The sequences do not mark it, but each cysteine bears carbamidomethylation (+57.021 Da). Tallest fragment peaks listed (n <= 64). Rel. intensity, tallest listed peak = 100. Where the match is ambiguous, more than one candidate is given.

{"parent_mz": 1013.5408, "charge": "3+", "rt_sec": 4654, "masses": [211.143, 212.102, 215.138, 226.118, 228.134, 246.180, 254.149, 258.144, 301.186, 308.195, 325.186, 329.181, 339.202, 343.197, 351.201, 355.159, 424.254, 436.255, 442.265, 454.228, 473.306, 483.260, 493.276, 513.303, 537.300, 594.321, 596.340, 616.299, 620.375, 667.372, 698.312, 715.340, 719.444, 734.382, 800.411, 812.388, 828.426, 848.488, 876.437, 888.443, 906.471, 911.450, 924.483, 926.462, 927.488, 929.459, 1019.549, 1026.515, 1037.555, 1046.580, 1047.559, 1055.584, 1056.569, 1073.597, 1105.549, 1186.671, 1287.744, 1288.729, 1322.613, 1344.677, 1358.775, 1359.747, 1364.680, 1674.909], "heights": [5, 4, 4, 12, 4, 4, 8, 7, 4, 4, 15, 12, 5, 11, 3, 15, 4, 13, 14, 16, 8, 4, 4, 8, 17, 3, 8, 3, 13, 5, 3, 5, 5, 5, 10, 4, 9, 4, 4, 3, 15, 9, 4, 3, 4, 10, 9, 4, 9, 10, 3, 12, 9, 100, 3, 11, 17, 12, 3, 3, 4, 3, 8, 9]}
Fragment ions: none
Candidate: unknown
Precursor neutral mass: 3037.601 Da

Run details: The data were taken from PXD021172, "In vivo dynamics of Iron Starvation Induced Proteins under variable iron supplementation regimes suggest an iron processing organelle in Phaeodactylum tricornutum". Derived from Phaeodactylum tricornutum. Conditions of this sample: material: cells. The digestion used trypsin. Measurements were performed with Q Exactive Plus as the instrument.